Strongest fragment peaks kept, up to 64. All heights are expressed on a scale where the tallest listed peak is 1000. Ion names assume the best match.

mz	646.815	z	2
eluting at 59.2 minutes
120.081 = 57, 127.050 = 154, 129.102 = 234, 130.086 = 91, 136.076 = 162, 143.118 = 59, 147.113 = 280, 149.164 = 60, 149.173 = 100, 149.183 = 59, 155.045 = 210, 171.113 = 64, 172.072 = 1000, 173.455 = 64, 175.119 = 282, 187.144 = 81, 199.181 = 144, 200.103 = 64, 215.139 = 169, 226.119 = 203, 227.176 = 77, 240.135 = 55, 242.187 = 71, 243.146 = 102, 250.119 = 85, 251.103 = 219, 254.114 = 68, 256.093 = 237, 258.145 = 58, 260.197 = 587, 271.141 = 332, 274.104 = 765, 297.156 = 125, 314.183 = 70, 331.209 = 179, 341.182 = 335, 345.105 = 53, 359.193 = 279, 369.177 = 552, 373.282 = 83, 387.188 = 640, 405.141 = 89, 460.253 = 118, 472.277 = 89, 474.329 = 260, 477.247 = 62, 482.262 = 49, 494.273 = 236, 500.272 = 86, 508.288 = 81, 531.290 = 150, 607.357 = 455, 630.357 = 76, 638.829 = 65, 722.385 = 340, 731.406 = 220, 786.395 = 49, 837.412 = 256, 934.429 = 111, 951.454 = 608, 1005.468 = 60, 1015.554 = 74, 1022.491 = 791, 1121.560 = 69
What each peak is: 136.076 -> Y immonium; 143.118 -> internal VA-CO; 155.045 -> b2-NH3+; 171.113 -> internal VA; 172.072 -> b2+; 175.119 -> y1+; 243.146 -> a3+; 254.114 -> b3-NH3+; 271.141 -> b3+; 314.183 -> y3-NH3+; 331.209 -> y3+; 345.105 -> internal NDD; 477.247 -> y4-NH3+; 494.273 -> y4+; 607.357 -> y5+; 722.385 -> y6+; 837.412 -> y7+; 934.429 -> y8-NH3+; 951.454 -> y8+; 1005.468 -> y9-NH3+; 1022.491 -> y9+; 1121.560 -> y10+
Best candidate: GNVANDDLYGVR - 99%
Chemical formula: C54H85N17O20 | Intensity explained: 43% | Bonds covered: 9 of 11 | Species: Fusobacterium nucleatum | Observed mass: 1291.615 Da | Order not fixed by the main ion series: G1-N2, G10-V11

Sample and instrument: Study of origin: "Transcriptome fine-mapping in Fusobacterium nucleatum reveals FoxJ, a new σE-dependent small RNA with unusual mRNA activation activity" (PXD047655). Sample organism: Fusobacterium nucleatum subsp. nucleatum ATCC 23726. Sample conditions: strain: ATCC 23726; material: cells; genome: NZ_CP028109.1. The peptides come from proteins digested with trypsin. Recorded with HCD fragmentation (instrument: Orbitrap Fusion).